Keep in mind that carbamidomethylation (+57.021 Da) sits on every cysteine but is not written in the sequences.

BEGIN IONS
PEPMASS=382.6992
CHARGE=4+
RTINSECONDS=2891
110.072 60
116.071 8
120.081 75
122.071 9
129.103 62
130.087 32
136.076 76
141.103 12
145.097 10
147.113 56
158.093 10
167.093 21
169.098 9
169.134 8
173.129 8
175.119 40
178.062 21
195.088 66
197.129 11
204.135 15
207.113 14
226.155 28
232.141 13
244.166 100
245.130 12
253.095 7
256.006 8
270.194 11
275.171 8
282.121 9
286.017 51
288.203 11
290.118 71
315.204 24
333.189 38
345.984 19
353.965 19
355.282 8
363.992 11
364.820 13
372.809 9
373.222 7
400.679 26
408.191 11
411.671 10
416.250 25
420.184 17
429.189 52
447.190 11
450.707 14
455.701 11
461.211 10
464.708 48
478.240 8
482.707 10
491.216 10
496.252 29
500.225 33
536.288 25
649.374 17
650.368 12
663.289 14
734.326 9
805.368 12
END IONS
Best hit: GHSFSFHGAALTAPK
Confidence: 99%
Mods: none; Calculated mass: 1526.7630 Da; Bonds covered: 11 of 14; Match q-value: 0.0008; Protein: GDH/6PGL endoplasmic bifunctional protein (H6PD, O95479); Residues: 57-71; Organism: Homo sapiens; Stretches of unproven order: G1-H2, S5-F6, G8-A9
Peak annotations: y1 (147.113), y2 (244.166), y3 (315.204), y4 (416.250), b2 (195.088), b3 (282.121), b4 (429.189), b6 (663.289), b7++ (400.679), b9++ (464.708), b10++ (500.225), y1-H2O (129.103), y1-NH3 (130.087), b8-H2O++ (420.184), b9-H2O++ (455.701), b10-H2O++ (491.216), a2 (167.093), internal-AP-CO (141.103), internal-AP (169.098), imm. H (110.072), imm. F (120.081)
Likely co-fragmented peptide: KPFYLYTGR [z=3] - y1 (175.119), b2 (226.155), y2 (232.141), y3 (333.189), b3 (373.222), y4 (496.252), b4 (536.288), b5 (649.374)

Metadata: Sample: Homo sapiens. Urea denaturation and sonication, DTT reduction, iodoacetamide alkylation, LysC/trypsin overnight digestion, C18 StageTip cleanup; label-free LC-MS/MS on Orbitrap instruments. Experimental condition: time: 3 h; method: label-free. The proteins were cleaved with trypsin. Frag. method: HCD.